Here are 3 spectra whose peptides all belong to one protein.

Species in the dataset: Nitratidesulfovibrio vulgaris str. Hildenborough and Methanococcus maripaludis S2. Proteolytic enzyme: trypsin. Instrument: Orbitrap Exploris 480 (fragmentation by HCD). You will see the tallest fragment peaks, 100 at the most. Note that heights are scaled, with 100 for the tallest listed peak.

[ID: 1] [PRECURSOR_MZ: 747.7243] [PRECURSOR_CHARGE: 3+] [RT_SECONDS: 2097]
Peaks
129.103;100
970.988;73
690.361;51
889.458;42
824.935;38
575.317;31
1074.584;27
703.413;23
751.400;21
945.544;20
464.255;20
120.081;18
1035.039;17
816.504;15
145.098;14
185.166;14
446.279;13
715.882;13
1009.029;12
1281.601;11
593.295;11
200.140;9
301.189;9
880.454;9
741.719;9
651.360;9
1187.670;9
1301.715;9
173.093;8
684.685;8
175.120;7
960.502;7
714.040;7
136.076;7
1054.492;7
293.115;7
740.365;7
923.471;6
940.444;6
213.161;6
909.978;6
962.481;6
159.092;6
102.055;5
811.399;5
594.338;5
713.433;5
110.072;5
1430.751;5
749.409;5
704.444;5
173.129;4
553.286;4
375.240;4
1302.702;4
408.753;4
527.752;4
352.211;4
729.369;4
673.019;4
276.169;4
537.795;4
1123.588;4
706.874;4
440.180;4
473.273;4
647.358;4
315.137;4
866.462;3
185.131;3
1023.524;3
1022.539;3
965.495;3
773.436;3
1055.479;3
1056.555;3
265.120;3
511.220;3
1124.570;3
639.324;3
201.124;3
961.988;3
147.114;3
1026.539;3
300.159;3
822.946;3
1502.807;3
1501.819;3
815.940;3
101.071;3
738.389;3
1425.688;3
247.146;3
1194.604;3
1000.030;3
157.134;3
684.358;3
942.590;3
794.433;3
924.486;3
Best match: TAKYEFAENLEELKEAVTR
Est. probability: 99%
Fragment assignments:
y16^2: 970.99
y17^3: 690.36
y15^2: 889.46
y14^2: 824.94
y5: 575.32
y9: 1074.58
y6: 703.41
y13^2: 751.40
y8: 945.54
b4: 464.26
immonium F: 120.08
y17^2: 1035.04
y7: 816.50
a2: 145.10
y4: 446.28
y12^2: 715.88
b5: 593.30
internal AK: 200.14
b3: 301.19
y15-18^2: 880.45
precursor-18^3: 741.72
y11^2: 651.36
y10: 1187.67
y11: 1301.72
b2: 173.09
y1: 175.12
y18^3: 714.04
immonium Y: 136.08
b9: 1054.49
internal YE: 293.12
b6: 740.37
b8: 940.44
y16-17^2: 962.48
immonium E: 102.06
b7: 811.40
y10^2: 594.34
y12: 1430.75
internal VT-28: 173.13
y3: 375.24
y7^2: 408.75
b9^2: 527.75
y6^2: 352.21
y2: 276.17
y9^2: 537.80
y12-18^2: 706.87
y8^2: 473.27
internal YE-28: 265.12
internal YEFA: 511.22
internal VT: 201.12
y16-18^2: 961.99
Further peaks fit a co-eluting peptide: LADATVELQGMFAK, charge 2, m/z 747.39; its peaks: y1 147.11, b2 185.13, b3 300.16, y5 553.29, y7 794.43, y8 923.47, y9 1022.54, y10 1123.59

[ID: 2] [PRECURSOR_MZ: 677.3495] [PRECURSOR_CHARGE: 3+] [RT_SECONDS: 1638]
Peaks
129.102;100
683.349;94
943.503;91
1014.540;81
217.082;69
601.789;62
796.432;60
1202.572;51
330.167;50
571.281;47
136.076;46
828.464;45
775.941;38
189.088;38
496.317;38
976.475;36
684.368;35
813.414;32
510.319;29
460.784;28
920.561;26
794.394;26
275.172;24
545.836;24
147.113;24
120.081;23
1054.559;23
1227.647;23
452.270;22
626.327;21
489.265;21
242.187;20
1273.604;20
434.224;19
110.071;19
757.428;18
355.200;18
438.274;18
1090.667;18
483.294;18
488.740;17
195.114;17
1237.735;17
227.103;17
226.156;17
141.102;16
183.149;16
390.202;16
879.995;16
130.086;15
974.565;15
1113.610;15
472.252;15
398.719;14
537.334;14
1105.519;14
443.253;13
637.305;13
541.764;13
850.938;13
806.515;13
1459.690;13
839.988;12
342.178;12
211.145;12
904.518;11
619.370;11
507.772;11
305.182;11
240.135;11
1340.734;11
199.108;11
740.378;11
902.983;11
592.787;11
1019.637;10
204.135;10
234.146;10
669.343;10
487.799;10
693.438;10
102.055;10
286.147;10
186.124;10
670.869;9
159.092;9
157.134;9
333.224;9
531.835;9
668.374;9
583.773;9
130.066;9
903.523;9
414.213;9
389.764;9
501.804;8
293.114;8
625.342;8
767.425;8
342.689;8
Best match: SEILKWAPEYEIHEASK
Est. probability: 99%
Fragment assignments:
y1-18: 129.10
b2: 217.08
y10^2: 601.79
y10: 1202.57
b3: 330.17
y5: 571.28
immonium Y: 136.08
b7: 828.46
a2: 189.09
y8: 976.48
y6: 684.37
y7: 813.41
y13^2: 794.39
y1: 147.11
b9: 1054.56
y11: 1273.60
y4: 434.22
immonium H: 110.07
b6: 757.43
y8^2: 488.74
y1-17: 130.09
y9: 1105.52
b4: 443.25
y11^2: 637.31
y14^2: 850.94
y12: 1459.69
y3: 305.18
y10-18^2: 592.79
y2: 234.15
immonium E: 102.06
y5^2: 286.15
immonium W: 159.09
y6^2: 342.69

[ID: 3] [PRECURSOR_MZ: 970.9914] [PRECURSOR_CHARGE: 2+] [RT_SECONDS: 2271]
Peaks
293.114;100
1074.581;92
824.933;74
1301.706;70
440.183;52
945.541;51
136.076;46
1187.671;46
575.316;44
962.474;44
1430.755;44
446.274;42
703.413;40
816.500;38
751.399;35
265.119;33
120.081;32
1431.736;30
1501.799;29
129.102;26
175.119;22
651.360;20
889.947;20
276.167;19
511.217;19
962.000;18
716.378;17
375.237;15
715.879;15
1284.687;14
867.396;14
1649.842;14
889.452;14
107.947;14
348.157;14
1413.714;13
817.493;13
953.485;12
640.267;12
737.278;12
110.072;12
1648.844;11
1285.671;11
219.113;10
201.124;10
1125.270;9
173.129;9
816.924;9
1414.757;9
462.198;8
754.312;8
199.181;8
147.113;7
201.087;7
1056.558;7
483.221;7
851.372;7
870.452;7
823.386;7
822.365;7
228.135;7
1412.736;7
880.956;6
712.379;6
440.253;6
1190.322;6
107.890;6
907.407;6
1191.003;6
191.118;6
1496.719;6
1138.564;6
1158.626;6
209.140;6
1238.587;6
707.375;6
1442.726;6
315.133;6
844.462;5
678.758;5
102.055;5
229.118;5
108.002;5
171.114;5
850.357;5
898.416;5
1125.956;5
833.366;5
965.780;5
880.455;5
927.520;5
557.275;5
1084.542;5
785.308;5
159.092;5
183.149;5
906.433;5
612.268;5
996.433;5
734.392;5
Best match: YEFAENLEELKEAVTR
Est. probability: 99%
Fragment assignments:
b2: 293.11
y9: 1074.58
y14^2: 824.93
y11: 1301.71
b3: 440.18
y8: 945.54
immonium Y: 136.08
y10: 1187.67
y5: 575.32
precursor-17^2: 962.47
y12: 1430.76
y4: 446.27
y6: 703.41
y7: 816.50
y13^2: 751.40
a2: 265.12
immonium F: 120.08
y13: 1501.80
y1: 175.12
y11^2: 651.36
y15^2 isotope: 889.95
y2: 276.17
b4: 511.22
y12^2 isotope: 716.38
y3: 375.24
y12^2: 715.88
y11-17: 1284.69
b7: 867.40
y14 isotope: 1649.84
y15^2: 889.45
internal EFA: 348.16
y12-17: 1413.71
b5: 640.27
b6-17: 737.28
y14: 1648.84
internal FA: 219.11
internal VT: 201.12
internal VT-28: 173.13
internal FAEN: 462.20
b6: 754.31
internal AE: 201.09
internal NL: 228.14
y12-18: 1412.74
y15-18^2 isotope: 880.96
internal FA-28: 191.12
y12-17^2: 707.38
internal AEN: 315.13
immonium E: 102.06
internal AV: 171.11
b7-17: 850.36
y15-18^2: 880.46
y8-18: 927.52
a5: 612.27
b8: 996.43

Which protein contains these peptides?
Formate-dependent phosphoribosylglycinamide formyltransferase (purT, Q6M0Z5, Methanococcus maripaludis).

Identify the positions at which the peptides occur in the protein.
TAKYEFAENLEELKEAVTR (127-145), YEFAENLEELKEAVTR (130-145), SEILKWAPEYEIHEASK (325-341).

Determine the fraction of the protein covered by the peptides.
36 of 388 residues, which is 9%.